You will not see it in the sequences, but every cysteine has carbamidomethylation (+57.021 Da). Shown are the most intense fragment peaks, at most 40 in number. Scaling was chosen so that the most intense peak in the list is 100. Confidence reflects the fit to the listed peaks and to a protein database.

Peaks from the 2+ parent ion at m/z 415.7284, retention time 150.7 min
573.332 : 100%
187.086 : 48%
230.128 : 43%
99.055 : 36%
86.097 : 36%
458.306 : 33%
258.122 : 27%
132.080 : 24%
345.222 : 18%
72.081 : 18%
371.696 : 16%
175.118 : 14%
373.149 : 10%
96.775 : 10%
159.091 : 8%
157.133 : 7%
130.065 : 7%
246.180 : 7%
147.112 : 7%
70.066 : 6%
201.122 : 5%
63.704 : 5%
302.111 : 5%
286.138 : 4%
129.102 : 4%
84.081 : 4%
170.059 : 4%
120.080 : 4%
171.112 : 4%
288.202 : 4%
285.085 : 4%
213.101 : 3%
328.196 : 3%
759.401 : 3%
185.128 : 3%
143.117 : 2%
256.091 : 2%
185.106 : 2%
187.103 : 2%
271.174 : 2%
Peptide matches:
* AWDLGIR (0.99)
Formula: C38H59N11O10; Monoisotopic mass: 829.4446 Da; Error: -2.9 ppm; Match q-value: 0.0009; Stretches of unproven order: A1-W2
Ion assignments:
y1 175.118
y2 288.202
y3 345.222
y4 458.306
y5 573.332
b2 258.122
b3 373.149
y2-NH3 271.174
y3-NH3 328.196
y6-NH3++ 371.696
a2 230.128
int. LG-CO 143.117
int. LG 171.112
int. DLG 286.138
int. WD 302.111
imm L/I 86.097
imm W 159.091

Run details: The study examines how naturally resistant marine Synechococcus cyanobacteria resist infection by specialist and generalist cyanophages, and whether resistance acts outside the cell (blocking entry) or inside it (arrest during infection). Proteomics was run on cyanobacterial cultures infected with cyanophages, plus an uninfected culture. Experimental condition: organism: Synechococcus; treatment: cyanophage infection. Digestion of the proteins employed trypsin. Data were collected with HCD fragmentation on Q Exactive.